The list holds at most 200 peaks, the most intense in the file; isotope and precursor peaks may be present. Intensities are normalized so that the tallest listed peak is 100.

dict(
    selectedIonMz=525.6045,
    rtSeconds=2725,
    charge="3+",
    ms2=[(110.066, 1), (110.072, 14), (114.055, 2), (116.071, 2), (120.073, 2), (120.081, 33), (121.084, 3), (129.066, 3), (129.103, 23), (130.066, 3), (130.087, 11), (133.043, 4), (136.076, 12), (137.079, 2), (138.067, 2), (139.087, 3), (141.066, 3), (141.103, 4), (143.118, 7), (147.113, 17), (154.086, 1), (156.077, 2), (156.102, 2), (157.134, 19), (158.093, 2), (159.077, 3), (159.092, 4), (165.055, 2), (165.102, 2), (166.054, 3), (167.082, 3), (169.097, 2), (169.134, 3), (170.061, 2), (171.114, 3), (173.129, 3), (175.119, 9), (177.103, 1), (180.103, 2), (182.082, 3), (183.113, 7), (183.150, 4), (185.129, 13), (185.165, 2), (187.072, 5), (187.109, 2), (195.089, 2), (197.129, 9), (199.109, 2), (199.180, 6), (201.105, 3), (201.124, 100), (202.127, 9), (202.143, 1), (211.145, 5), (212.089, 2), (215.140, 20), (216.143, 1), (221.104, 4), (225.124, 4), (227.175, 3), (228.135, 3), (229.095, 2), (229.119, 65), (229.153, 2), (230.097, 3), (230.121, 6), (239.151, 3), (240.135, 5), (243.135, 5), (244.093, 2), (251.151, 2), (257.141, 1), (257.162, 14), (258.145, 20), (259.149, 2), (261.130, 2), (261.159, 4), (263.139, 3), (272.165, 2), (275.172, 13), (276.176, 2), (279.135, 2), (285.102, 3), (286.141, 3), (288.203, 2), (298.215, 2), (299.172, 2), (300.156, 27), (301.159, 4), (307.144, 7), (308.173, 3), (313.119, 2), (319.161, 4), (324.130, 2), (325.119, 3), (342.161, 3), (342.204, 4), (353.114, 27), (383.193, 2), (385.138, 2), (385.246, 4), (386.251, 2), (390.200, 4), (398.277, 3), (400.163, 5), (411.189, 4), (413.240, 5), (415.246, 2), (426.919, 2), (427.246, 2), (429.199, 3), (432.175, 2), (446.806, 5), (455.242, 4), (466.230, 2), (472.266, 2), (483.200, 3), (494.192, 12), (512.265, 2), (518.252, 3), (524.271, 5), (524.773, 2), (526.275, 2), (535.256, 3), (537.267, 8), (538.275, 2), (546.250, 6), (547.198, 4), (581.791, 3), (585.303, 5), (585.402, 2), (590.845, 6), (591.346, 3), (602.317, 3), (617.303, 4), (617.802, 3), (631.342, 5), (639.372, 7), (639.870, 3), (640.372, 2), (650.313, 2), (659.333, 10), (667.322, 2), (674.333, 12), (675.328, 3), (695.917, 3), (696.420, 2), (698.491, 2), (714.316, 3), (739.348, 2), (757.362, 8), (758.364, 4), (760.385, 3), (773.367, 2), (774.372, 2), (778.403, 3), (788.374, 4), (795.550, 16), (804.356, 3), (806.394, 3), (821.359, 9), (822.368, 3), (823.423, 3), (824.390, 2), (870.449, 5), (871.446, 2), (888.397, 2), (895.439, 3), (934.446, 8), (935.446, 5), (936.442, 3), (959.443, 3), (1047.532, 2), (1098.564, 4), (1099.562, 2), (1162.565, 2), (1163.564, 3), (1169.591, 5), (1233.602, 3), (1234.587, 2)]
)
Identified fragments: immonium H 110.072; immonium F 120.081; immonium F+i 121.084; y1-H2O 129.103; y1-NH3 130.087; y1 147.113; IA-CO internal 157.134; AD-CO internal 159.077; IA internal 185.129; AD internal 187.072; LI-CO internal 199.180; a2 201.124; a2+i 202.127; EI-CO internal 215.140; EI-CO internal+i 216.143; EI-H2O internal 225.124; LI internal 227.175; b2 229.119; b2+i 230.121; EI internal 243.135; DQ internal 244.093; y2-H2O 257.162; y2-NH3 258.145; y2-NH3+i 259.149; IM(ox) internal 261.130; y2 275.172; y2+i 276.176; M(ox)H internal 285.102; IAD internal 300.156; IAD internal+i 301.159; b3 342.204; a4 385.246; a4+i 386.251; y3 390.200; HFD internal 400.163; y6^2 411.189; b4 413.240; EIAD internal 429.199; M(ox)HF internal 432.175; y4 537.267; y4+i 538.275; M(ox)HFD internal 547.198; y9^2 581.791; y10-CH4SO^2 585.303; y10^2 617.303; y10^2+i 617.802; y5 674.333; y6-CH4SO 757.362; y6-CH4SO+i 758.364; y6 821.359; y6+i 822.368; y7-CH4SO 870.449; y7-CH4SO+i 871.446; y7 934.446; y7+i 935.446; y7+2i 936.442; y8 1047.532; y9-CH4SO 1098.564; y9-CH4SO+i 1099.562; y9 1162.565; y9+i 1163.564; y10-CH4SO 1169.591; y10 1233.602
Best match: VEIADLIM(ox)HFDQK
ID confidence: confident
Elemental formula: C70H111N17O22S
Calculated monoisotopic mass: 1573.7810 Da
Error: +6.7 ppm
Intensity explained: 59%
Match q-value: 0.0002
Protein: Vitellogenin B (A0A4Y5R7W2)
Position in protein: 1172-1184
Order not shown by the fragments: V1-E2

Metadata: Conditions of this sample: material: dried whole insect powder. Digestion: trypsin. Instrument used: Q Exactive HF.